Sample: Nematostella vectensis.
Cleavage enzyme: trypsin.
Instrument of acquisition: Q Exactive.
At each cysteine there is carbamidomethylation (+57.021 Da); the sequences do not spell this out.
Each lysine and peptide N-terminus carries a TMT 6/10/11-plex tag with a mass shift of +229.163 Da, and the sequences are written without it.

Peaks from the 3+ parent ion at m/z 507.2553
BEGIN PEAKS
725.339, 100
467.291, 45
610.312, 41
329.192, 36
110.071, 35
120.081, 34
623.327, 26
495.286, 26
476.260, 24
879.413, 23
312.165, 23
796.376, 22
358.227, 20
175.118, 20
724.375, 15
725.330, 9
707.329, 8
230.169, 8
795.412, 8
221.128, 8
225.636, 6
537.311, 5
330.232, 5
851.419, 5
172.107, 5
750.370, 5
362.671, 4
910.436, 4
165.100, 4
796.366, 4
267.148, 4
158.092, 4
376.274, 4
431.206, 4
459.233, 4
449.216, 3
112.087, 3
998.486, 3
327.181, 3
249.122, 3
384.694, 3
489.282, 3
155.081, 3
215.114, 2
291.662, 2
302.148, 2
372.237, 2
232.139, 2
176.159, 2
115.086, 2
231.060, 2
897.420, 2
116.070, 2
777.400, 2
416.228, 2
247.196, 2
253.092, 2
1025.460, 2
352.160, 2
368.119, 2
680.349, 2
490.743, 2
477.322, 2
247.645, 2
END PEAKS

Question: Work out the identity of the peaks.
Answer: 110.071 = H immonium; 112.087 = R-NH3 immonium; 120.081 = F immonium; 155.081 = internal-PG; 158.092 = y1-NH3; 165.100 = y3++; 175.118 = y1; 215.114 = y2-NH3; 221.128 = internal-TF-CO; 230.169 = whole tag; 231.060 = internal-DD; 232.139 = y2; 249.122 = internal-TF; 253.092 = internal-HD; 302.148 = internal-FPG; 312.165 = y5++; 329.192 = y3; 330.232 = a1; 358.227 = b1; 368.119 = internal-HDD; 449.216 = b6++; 459.233 = y4-NH3; 467.291 = a2; 476.260 = y4; 495.286 = b2; 610.312 = b3; 623.327 = y5; 707.329 = b4-H2O; 724.375 = y6; 725.339 = b4; 777.400 = y7-H2O; 795.412 = y7; 796.376 = b5; 879.413 = b6-H2O; 897.420 = b6; 910.436 = y8; 1025.460 = y9

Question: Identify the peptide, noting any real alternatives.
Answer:
- QHDDATFFPGR [0.99]

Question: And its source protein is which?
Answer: Phenylalanine--tRNA ligase beta subunit (NEMVEDRAFT_v1g188942, A7SEN4), residues 535 to 545.